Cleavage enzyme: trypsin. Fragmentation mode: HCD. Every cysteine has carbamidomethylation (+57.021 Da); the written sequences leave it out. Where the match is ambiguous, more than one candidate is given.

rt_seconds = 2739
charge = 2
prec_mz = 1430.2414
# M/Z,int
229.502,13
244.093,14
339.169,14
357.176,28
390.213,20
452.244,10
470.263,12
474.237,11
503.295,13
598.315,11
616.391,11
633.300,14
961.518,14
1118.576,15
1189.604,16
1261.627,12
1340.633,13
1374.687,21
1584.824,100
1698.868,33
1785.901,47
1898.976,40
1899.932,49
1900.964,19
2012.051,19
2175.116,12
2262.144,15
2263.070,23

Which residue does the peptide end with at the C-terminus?
R (arginine).

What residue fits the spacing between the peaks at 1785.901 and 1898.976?
The spacing of 113.075 matches leucine or isoleucine (L/I), whose residue mass is 113.084.

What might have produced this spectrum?
ENILQSYILSNPINAACVNELLTNR (almost certain)

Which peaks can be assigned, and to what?
1584.824 y14 | 1785.901 y16 | 1898.976 y17 | 1698.868 y15 | 357.176 b3 | 1374.687 y12 | 390.213 y3 | 2012.051 y18 | 1189.604 y10 | 2262.144 y20 | 1118.576 y9 | 339.169 b3-H2O | 961.518 b8 | 244.093 b2 | 503.295 y4 | 2175.116 y19 | 470.263 b4 | 598.315 b5 | 452.244 b4-H2O

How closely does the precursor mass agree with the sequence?
Calculated m/z: 1430.2371; error: +3.0 ppm.

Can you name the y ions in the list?
y3, y4, y9, y10, y12, y14, y15, y16, y17, y18, y19 and y20.